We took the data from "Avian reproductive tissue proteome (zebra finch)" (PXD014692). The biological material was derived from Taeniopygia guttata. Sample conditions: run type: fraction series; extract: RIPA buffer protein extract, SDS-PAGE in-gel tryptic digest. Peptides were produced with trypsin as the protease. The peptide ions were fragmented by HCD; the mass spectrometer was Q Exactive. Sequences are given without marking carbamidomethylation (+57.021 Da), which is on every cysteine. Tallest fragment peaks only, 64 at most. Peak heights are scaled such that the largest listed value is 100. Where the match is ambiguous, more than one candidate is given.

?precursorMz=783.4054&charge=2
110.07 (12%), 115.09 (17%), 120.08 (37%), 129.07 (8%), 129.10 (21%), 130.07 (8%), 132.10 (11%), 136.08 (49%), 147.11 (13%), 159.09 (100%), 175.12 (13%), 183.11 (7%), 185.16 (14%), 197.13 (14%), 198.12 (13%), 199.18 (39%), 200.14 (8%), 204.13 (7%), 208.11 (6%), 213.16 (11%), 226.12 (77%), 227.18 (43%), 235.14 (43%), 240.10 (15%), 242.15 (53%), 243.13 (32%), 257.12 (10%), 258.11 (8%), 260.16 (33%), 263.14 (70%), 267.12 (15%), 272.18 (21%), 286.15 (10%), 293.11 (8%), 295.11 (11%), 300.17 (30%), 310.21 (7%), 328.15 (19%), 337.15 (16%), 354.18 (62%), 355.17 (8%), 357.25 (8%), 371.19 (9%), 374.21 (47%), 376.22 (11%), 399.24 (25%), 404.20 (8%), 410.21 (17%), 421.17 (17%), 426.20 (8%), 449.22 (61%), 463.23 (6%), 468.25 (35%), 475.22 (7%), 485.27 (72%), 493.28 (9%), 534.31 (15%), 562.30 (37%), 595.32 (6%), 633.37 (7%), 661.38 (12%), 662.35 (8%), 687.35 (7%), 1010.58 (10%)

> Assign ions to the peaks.
- 132.10: y1 +L
- 260.16: y2 +Q
- 485.27: y4 +PQ
- 263.14: b2 +YV
- 449.22: b3 +W
- 562.30: b4 +L
- 661.38: b5 +V
- 242.15: y2-H2O
- 243.13: y2-NH3
- 371.19: y3-NH3
- 468.25: y4-NH3
- 235.14: a2
- 534.31: a4
- 354.18: QPQ internal
- 376.22: LVY internal
- 399.24: VWL internal
- 421.17: YEQ internal
- 136.08: imm Y
- 159.09: imm W

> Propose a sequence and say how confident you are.
YVWLVYEQPQQL (99%)

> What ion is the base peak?
What appears at m/z 159.09 is imm W, namely the immonium ion of tryptophan.

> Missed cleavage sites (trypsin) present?
Zero missed sites.